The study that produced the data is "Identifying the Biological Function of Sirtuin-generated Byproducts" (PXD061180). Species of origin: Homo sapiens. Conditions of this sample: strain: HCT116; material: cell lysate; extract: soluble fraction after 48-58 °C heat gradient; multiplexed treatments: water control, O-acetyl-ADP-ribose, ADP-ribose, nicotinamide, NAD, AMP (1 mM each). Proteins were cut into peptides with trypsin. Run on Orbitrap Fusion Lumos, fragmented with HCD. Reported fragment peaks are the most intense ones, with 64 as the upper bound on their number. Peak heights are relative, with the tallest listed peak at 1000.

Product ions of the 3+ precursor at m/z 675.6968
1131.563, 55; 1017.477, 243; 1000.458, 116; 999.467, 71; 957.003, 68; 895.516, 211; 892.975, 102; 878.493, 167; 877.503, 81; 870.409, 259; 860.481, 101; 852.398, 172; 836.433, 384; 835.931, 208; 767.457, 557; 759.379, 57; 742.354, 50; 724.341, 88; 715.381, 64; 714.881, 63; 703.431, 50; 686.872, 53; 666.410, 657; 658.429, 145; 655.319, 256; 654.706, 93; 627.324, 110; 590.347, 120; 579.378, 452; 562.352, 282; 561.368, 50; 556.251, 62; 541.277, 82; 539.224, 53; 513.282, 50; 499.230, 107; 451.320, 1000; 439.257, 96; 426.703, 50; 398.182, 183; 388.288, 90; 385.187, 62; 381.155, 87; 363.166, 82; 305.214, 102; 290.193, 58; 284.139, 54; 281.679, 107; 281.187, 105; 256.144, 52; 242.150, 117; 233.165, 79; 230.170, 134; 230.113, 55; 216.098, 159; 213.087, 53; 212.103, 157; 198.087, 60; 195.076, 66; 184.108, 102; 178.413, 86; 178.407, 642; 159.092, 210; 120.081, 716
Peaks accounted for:
y1 +K(+304.21)	451.320
y2 +Q	579.378
y2++	290.193
y3 +S	666.410
y4 +T	767.457
y5 +Q	895.516
b2 +NP	212.103
b3 +W	398.182
b4 +T	499.230
b5 +G	556.251
b6 +V	655.319
b7 +S	742.354
b8 +Q	870.409
b9 +F	1017.477
y2-H2O	561.368
y2-NH3	562.352
y2-NH3++	281.679
y5-H2O	877.503
y5-NH3	878.493
y5-H2O++	439.257
b2-NH3	195.076
b3-NH3	381.155
b5-NH3	539.224
b7-H2O	724.341
b8-H2O	852.398
b9-H2O	999.467
b9-NH3	1000.458
a2	184.108
a6	627.324
int(SQ-H2O)	198.087
int(SQ)	216.098
int(QT)	230.113
int(LQ)	242.150
int(PW-CO)	256.144
int(PW)	284.139
int(SQF)	363.166
int(PWT)	385.187
int(PWTGV)	541.277
F immonium	120.081
W immonium	159.092
intact tag	305.214
Peptide candidates:
* NPWTGVSQFLQTSQK(+304.21) - near certain
Backbone bonds with an ion: 13 of 14
Source protein: Ethanolamine-phosphate cytidylyltransferase (PCYT2, Q99447)
Protein positions: 185-199
Species: Homo sapiens
Observed mass: 2024.069 Da
Residues whose order the peaks leave open: N1-P2